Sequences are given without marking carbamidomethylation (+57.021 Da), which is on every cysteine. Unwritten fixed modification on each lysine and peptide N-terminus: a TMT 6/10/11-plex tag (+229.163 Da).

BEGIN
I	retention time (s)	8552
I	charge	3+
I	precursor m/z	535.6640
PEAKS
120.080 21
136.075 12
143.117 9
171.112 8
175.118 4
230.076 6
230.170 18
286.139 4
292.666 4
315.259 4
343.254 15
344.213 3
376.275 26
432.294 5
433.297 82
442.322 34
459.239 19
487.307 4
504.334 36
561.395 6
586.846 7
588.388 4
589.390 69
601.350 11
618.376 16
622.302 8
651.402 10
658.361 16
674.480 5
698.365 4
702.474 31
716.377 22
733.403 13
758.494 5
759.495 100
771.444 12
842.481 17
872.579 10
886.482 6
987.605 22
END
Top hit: LVFLGLDNAGK
Est. probability: 99%
Formula: C69[13C]8H127N15[15N]2O19
Precursor error: -0.1 ppm
Share of listed intensity explained: 82%
Backbone bonds with an ion: 10 of 10
Residues the ladder does not order: none
Explained peaks: y1 (376.28); y2 (433.30); y3 (504.33); y4 (618.38); y5 (733.40); b1 (343.25); b2 (442.32); b3 (589.39); b4 (702.47); b5 (759.50); b6 (872.58); b7 (987.61); y3-NH3 (487.31); y4-NH3 (601.35); y5-NH3 (716.38); y7-NH3 (886.48); a1 (315.26); a3 (561.40); a4 (674.48); internal LG-CO (143.12); internal LG (171.11); internal DN (230.08); internal GLD (286.14); imm F (120.08); tag ion (230.17)

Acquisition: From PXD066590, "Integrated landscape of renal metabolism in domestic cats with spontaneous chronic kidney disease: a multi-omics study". Sample organism: Felis catus. Sample conditions: material: kidney medulla. Enzyme: trypsin. MS/MS acquired on Orbitrap Fusion Lumos.